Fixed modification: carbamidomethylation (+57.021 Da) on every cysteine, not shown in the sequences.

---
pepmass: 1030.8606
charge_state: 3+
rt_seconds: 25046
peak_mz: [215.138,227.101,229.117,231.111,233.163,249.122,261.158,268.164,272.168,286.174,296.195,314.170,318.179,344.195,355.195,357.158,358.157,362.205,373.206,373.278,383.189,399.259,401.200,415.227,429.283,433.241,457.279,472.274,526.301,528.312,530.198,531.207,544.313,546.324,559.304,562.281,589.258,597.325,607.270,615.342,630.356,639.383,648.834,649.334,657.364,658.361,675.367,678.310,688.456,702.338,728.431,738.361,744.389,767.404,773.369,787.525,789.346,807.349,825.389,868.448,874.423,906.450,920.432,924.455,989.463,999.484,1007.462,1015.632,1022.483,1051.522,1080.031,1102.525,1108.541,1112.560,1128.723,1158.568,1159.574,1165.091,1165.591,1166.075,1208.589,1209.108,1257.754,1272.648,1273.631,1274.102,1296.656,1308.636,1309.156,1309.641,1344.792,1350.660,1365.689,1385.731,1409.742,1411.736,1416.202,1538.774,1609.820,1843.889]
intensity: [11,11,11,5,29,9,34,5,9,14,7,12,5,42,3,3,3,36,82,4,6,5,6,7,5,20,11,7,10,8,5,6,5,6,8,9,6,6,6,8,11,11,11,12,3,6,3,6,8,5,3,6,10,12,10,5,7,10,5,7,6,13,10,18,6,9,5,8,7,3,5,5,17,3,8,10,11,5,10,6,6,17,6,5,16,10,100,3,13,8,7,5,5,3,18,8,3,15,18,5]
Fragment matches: 373.206 y3; 472.274 y4; 559.304 y5; 767.404 y7; 868.448 y8; 999.484 y9; 1112.560 y10; 1296.656 y12; 648.834 y12++; 1409.742 y13; 1538.774 y14; 1609.820 y15; 1051.522 y19++; 1080.031 y20++; 1108.541 y21++; 1165.091 y22++; 1208.589 y23++; 1308.636 y25++; 261.158 b2; 362.205 b3; 546.324 b5; 675.367 b6; 355.195 y3-H2O; 344.195 b3-H2O; 457.279 b4-H2O; 528.312 b5-H2O; 657.364 b6-H2O; 744.389 b7-H2O; 1350.660 b13-H2O; 233.163 a2; 215.138 int TL; 227.101 int PE; 231.111 int FT-H2O; 249.122 int FT; 268.164 int TLA-H2O; 286.174 int TLA; 314.170 int LAE; 401.200 int LAES; 433.241 int FTLA; 649.334 y12++ M+1; 1165.591 y22++ M+1
Top hit: IFTLAESLGGYESLAELPSLMTHASVPEK, 0.99
Formula: C139H220N32O45S
Bonds covered: 20 of 28

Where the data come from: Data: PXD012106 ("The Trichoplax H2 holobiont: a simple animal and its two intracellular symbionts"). Species of origin: Trichoplax sp. H2. Sample conditions: material: whole animals. Proteolysis: trypsin. Instrument = Q Exactive; fragmentation = HCD.